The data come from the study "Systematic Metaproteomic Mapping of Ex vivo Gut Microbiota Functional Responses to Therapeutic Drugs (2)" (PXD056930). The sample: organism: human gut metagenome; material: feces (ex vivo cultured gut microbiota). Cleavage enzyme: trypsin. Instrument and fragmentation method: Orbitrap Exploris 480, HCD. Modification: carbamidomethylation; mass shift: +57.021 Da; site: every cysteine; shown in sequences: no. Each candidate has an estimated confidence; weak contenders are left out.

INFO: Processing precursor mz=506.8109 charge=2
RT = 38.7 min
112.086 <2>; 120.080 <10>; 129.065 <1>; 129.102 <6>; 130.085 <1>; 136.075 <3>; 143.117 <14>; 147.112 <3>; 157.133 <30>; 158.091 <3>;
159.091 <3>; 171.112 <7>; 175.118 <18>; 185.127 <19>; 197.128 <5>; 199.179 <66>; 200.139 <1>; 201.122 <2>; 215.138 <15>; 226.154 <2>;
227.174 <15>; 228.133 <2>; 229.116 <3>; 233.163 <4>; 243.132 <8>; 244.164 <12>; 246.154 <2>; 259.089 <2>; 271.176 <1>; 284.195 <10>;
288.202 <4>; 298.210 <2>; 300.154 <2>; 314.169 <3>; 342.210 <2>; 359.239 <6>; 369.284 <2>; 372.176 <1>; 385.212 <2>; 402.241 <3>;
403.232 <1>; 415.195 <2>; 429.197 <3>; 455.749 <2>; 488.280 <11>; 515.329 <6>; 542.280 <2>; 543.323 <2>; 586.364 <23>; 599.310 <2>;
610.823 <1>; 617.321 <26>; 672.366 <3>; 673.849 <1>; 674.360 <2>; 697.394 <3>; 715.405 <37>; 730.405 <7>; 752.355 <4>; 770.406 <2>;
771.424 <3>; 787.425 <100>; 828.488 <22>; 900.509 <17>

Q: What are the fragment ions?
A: y1 +R (175.118), y2 +L (288.202), y3 +N (402.241), y4 +L (515.329), y5 +A (586.364), y6 +E (715.405), y7 +I (828.488), b2 +AL (185.127), b3 +I (298.210), y1-NH3 (158.091), y2-NH3 (271.176), y3-NH3 (385.212), y6-H2O (697.394), a2 (157.133), int. IEA (314.169), imm R-NH3 (112.086)

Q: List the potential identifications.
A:
1. ALIEALNLR - 0.99